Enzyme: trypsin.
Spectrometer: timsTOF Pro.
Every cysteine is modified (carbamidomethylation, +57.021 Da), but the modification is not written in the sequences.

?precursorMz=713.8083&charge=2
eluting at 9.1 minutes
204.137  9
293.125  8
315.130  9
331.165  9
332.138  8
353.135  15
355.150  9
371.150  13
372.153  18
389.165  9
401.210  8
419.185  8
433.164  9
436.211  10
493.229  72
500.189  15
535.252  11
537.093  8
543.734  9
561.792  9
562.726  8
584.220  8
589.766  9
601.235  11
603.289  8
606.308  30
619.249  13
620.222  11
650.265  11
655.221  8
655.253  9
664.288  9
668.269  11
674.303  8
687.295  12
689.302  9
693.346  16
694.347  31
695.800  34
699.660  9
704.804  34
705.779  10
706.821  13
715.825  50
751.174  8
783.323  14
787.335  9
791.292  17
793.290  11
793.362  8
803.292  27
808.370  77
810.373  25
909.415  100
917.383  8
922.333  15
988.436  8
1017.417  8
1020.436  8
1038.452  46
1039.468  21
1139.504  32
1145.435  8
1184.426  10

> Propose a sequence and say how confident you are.
DATTETDSLGSSSR (confidence 0.99)

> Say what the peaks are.
ion	m/z
y3-H2O+	331.165
internal-TTE	332.138
b4-H2O+	371.150
b4+	389.165
y4-NH3+	419.185
y4+	436.211
y5+	493.229
b5-H2O+	500.189
b6-H2O+	601.235
y6+	606.308
b6+	619.249
y7+	693.346
precursor-H2O++	704.804
b8-H2O+	803.292
y8+	808.370
y9+	909.415
y10-H2O+	1020.436
y10+	1038.452
y11+	1139.504

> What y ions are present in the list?
y4, y5, y6, y7, y8, y9, y10 and y11.

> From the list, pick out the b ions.
b4 and b6.

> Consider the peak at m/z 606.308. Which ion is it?
The peak at m/z 606.308 comes from y6+, that is, the last 6 residues (LGSSSR), charge 1+.